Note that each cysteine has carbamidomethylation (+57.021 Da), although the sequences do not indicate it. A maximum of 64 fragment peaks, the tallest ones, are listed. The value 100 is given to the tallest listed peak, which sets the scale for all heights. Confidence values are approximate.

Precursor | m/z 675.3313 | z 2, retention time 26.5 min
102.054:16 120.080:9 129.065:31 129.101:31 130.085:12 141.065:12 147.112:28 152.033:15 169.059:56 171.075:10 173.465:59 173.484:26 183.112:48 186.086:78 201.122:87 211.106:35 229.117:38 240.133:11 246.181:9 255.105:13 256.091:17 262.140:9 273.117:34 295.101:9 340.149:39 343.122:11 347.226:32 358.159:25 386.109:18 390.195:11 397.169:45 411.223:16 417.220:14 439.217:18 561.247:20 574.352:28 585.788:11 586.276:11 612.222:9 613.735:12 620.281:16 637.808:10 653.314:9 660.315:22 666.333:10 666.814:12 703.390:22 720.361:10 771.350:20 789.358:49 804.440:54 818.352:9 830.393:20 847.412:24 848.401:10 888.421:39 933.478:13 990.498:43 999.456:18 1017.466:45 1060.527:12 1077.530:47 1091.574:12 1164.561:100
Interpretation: GQSSGETEGAVTVK, probability 0.99
Mods: none | Formula: C54H92N16O24 | Theoretical neutral mass: 1348.6470 Da | Cleavages seen: 10 of 13 | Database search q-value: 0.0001 | Source protein: von Willebrand factor A domain-containing 5A-like protein (ROHU_026883, A0A498MDM8) | Species: Labeo rohita | Order taken from the database: G1-Q2, G9-V11
Fragment matches:
* 1164.56 = y(12)
* 186.09 = b(2)
* 169.06 = b(2)-17
* 804.44 = y(8)
* 1077.53 = y(11)
* 990.50 = y(10)
* 273.12 = b(3)
* 347.23 = y(3)
* 129.10 = y(1)-18
* 574.35 = y(6)
* 147.11 = y(1)
* 703.39 = y(7)
* 256.09 = b(3)-17
* 102.05 = Imm-E
* 933.48 = y(9)
* 255.11 = b(3)-18
* 130.09 = y(1)-17
* 666.81 = prec-17^2
* 343.12 = b(4)-17
* 637.81 = y(13)-18^2
* 246.18 = y(2)

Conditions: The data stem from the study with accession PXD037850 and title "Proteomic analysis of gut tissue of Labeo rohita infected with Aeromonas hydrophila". Material from Labeo rohita was analysed. Proteins were cut into peptides with trypsin. Setup: Orbitrap Fusion, HCD.